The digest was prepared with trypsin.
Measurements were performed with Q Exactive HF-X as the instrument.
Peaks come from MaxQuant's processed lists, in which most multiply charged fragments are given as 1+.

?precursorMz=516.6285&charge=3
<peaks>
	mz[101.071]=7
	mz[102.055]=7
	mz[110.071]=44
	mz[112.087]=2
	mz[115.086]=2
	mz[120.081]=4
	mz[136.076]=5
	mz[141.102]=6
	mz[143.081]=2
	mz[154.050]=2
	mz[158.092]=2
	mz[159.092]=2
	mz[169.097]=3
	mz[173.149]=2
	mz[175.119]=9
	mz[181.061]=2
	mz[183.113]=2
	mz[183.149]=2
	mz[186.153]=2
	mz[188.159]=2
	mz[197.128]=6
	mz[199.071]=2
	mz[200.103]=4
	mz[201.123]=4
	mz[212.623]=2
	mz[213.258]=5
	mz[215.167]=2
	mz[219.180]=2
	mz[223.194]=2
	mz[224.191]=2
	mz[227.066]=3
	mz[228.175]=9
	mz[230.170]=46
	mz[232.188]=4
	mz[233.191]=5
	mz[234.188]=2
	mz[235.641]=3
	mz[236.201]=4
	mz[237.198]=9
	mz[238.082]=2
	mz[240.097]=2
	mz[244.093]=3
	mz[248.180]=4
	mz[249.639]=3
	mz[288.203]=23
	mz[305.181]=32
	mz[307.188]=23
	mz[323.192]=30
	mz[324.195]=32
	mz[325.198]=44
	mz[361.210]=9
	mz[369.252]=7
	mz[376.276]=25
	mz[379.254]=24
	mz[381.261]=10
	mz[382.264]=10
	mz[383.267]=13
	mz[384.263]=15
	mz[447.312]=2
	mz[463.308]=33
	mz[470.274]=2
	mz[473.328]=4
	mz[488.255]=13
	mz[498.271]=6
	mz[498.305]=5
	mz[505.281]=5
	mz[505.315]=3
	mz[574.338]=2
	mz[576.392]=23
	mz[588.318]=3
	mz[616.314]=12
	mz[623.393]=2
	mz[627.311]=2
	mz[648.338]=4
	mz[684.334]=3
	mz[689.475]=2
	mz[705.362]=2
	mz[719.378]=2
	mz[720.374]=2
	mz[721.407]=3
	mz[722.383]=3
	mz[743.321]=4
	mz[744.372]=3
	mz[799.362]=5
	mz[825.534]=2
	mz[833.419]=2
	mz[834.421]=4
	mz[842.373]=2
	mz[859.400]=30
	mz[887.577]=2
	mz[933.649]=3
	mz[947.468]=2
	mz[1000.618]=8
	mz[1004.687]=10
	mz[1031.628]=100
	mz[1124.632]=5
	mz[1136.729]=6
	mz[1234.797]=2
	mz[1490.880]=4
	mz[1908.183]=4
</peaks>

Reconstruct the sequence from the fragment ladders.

Precursor neutral mass is 1546.864 Da (m/z 516.6285, charge state 3+).

y series (read from the C-terminus; start 19.018, water plus a proton):
y1 376.276: +357.258 = K(+229.16)
y2 463.308: +87.032 = S
y3 576.392: +113.084 = L/I
y4 689.475: +113.083 = L/I
Delta (MH+ - last y): 858.40 = an unassigned stretch

Starting from a proton (1.007), the b series reads from the N-terminus:
b2 488.255: +487.248 = possibly E + E, after taking off the terminal +229.16
b3 616.314: +128.059 = Q
b4 744.372: +128.058 = Q
b5 859.400: +115.028 = D

So far the sequence reads [487.248]QQDLLSK(tmt), with masses in place of the unread parts. L = Leu or Ile.

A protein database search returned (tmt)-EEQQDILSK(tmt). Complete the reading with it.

- (tmt)-EE: calculated 487.248, observed 487.248
Peptide mass: 1546.861 Da (calculated).

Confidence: 99%
Peaks accounted for: 101.071 = imm Q; 102.055 = imm E; 230.170 = cleaved tag; 376.276 = y1; 463.308 = y2; 488.255 = b2; 576.392 = y3; 588.318 = a3; 616.314 = b3; 689.475 = y4; 744.372 = b4; 842.373 = b5-NH3; 859.400 = b5